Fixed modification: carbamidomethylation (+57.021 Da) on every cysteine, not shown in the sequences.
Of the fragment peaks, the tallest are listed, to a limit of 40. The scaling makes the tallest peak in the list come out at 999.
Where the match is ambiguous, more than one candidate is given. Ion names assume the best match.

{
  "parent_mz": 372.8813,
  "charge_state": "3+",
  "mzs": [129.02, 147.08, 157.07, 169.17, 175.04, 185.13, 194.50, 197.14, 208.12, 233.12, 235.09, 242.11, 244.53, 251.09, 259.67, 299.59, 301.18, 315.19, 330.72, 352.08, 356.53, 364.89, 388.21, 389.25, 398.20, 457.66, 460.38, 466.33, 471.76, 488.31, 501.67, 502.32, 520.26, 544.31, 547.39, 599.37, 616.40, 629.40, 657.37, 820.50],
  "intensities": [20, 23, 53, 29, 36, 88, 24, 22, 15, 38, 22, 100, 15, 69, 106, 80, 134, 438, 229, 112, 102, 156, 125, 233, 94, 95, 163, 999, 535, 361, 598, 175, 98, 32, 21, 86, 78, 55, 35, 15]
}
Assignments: y1 (185.13), y2 (242.11), y3 (389.25), y4 (488.31), y5 (616.40), b3 (388.21), b5 (629.40), b5^2 (315.19), b6^2 (364.89), y5-17 (599.37), b2-18 (233.12)
Ranking:
1) HIHLQVFGR(+10) 99%
Modifications: a heavy SILAC label on R9
Molecular formula: C45[13C]6H79N13[15N]4O11
Calculated monoisotopic mass: 1115.6228 Da
Precursor error: -0.6 ppm
Explained intensity: 31%
Cleavages seen: 6 of 8
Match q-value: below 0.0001
From protein: Acylphosphatase (acyP, A6QGV5)
Residues: 3-11
Protein's organism: Staphylococcus aureus
Order taken from the database: H1-H3

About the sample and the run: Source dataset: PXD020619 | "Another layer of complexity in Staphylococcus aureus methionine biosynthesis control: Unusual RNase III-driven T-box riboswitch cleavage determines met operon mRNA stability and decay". The sample comes from Staphylococcus aureus subsp. aureus str. Newman. Recorded for this sample: strain: Newman; material: cells; medium: chemically defined medium without methionine; treatment: methionine addition after methionine deprivation; dose: 10 mM methionine. Proteolysis: trypsin. Fragment tolerance: 0.5 m/z.